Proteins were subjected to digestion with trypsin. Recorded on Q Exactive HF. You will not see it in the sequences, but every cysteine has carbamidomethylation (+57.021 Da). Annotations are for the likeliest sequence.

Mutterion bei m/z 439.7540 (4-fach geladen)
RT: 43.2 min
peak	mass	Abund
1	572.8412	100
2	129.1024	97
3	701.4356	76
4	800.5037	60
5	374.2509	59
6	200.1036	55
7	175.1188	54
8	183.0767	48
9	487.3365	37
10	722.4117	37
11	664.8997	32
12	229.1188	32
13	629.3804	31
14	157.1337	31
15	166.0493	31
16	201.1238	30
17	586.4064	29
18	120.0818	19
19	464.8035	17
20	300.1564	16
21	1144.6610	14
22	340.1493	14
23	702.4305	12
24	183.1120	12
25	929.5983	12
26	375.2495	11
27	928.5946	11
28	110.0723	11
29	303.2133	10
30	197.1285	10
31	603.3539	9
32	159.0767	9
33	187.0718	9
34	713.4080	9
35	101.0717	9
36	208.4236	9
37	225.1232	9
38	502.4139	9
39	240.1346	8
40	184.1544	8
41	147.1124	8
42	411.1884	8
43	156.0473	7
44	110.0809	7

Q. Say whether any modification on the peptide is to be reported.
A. No, none.

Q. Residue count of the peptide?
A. 16 amino acid residues.

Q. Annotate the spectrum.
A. 101.0717 = Q immonium; 159.0767 = internal DA-CO; 175.1188 = y(1)+; 183.0767 = b(2)-NH3+; 183.1120 = internal IS-H2O; 187.0718 = internal DA; 200.1036 = b(2)+; 201.1238 = internal IS; 229.1188 = internal LD; 300.1564 = internal LDA; 303.2133 = y(2)+; 374.2509 = y(3)+; 411.1884 = b(4)-NH3+; 464.8035 = y(8)++; 487.3365 = y(4)+; 572.8412 = y(10)++; 586.4064 = y(5)+; 629.3804 = y(11)++; 664.8997 = y(12)++; 701.4356 = y(6)+; 713.4080 = y(13)-H2O++; 722.4117 = y(13)++; 800.5037 = y(7)+; 928.5946 = y(8)+; 929.5983 = y(8)+ 13C; 1144.6610 = y(10)+

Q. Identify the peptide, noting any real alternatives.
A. {"AQLDAISEKVDVIAKR": "high, 99%"}

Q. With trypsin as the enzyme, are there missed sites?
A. 2 (after K9 and K15).

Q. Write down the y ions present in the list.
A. y1, y2, y3, y4, y5, y6, y7, y8, y10, y11, y12 and y13.